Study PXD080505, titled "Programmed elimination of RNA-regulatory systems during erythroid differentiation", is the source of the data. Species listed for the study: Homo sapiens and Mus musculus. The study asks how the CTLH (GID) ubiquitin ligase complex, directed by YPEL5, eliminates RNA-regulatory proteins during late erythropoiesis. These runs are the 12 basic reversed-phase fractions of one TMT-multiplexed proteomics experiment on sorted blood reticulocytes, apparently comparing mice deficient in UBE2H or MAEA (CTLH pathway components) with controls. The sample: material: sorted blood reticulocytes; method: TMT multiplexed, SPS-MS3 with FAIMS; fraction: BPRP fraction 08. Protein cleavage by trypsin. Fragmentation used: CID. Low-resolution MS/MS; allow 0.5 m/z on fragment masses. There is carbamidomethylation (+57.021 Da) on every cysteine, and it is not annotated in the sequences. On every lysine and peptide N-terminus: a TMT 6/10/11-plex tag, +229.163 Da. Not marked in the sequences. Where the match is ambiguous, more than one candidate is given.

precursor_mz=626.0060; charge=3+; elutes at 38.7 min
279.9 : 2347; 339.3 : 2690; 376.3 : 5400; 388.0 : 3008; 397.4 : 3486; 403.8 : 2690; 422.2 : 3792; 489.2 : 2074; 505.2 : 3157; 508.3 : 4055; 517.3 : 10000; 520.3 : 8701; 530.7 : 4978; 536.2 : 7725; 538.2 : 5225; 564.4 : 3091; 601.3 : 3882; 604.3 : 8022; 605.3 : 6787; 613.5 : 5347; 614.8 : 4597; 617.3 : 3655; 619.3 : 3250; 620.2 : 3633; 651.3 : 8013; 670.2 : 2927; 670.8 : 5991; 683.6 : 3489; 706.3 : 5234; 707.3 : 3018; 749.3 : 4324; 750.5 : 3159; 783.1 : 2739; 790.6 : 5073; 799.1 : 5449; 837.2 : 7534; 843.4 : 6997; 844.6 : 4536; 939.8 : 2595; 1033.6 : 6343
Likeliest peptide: SELFHPVSVDCK (firm)
PTMs: only the fixed ones
Molecular formula: C78[13C]8H136N18[15N]2O24S
Precursor mass error: -0.2 ppm
Intensity explained: 49%
Backbone bonds with an ion: 6 of 11
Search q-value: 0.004
From protein: DNA-directed RNA polymerase II subunit GRINL1A (Polr2m, Q6P6I6)
Species: Mus musculus
Peak annotations: 517.3 = y7^2+, 520.3 = b7^2+, 651.3 = y3, 536.2 = y2, 837.2 = y5, 843.4 = b5, 1033.6 = y7, 670.8 = b10^2+, 376.3 = y1, 613.5 = b9^2+, 706.3 = b4, 844.6 = b5 iso1, 422.2 = b5^2+, 620.2 = precursor-H2O^3+, 707.3 = b4 iso1